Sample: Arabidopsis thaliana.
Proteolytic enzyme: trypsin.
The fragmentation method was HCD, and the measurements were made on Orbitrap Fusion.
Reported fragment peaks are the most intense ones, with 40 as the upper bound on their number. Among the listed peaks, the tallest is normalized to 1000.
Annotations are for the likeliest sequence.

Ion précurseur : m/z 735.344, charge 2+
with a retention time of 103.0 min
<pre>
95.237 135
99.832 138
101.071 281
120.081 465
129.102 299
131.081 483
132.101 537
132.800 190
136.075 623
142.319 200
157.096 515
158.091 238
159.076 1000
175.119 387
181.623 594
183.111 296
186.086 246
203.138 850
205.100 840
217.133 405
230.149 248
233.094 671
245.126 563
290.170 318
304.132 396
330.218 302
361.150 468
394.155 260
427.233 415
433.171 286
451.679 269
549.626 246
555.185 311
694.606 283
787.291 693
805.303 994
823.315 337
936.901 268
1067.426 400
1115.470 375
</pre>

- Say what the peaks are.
  y1 +L (132.101) | y2 +A (203.138) | y3 +S (290.170) | b2 +TM (233.094) | b3 +A (304.132) | b4 +E (433.171) | b8 (823.315) | b10 +PF (1067.426) | b8-H2O (805.303) | a2 (205.100) | immonium F (120.081)

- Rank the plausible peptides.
  - TMAEDTSSPFISAL (prob. 0.99)